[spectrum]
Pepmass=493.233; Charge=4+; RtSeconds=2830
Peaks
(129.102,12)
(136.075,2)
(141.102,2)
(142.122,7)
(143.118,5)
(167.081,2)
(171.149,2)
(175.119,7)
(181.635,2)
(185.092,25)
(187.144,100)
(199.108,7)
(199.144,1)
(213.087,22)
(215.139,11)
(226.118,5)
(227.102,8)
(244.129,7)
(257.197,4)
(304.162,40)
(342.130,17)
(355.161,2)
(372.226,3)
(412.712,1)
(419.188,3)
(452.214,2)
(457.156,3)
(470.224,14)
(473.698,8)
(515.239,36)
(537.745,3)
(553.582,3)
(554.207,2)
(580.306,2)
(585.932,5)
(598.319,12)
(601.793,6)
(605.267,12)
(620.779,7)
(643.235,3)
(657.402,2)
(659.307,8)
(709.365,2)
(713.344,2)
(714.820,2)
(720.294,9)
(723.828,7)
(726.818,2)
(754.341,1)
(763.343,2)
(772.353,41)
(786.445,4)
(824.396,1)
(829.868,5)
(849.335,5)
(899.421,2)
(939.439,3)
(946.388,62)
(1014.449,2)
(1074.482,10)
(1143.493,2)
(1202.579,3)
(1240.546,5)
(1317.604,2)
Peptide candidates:
1. TIPDPEDKKPEDWDER | 99%
Modified residues: none | Formula: C85H128N22O32 | Measured neutral mass: 1968.903 Da
Fragment assignments:
175.119,y1
304.162,y2
419.188,y3
605.267,y4
720.294,y5
849.335,y6
946.388,y7
473.698,y7 2+
1074.482,y8
537.745,y8 2+
1202.579,y9
601.793,y9 2+
1317.604,y10
659.307,y10 2+
723.828,y11 2+
772.353,y12 2+
515.239,y12 3+
829.868,y13 2+
553.582,y13 3+
585.932,y14 3+
215.139,b2
714.820,y11-H2O 2+
763.343,y12-H2O 2+
187.144,a2
185.092,int PD-CO
199.108,int PE-CO
213.087,int PD
227.102,int PE
244.129,int DK
257.197,int KK
342.130,int DPE
372.226,int DKK
457.156,int DPED
470.224,int PEDK
554.207,int PDPED
598.319,int PEDKK
643.235,int PEDWD

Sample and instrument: Species: Arabidopsis thaliana. Sample conditions: genotype: DCS2 overexpression (YFP tag); treatment: immunoprecipitation bait DCS2 (YFP tag). Cleavage enzyme: trypsin. Recorded with HCD fragmentation (instrument: Orbitrap Fusion).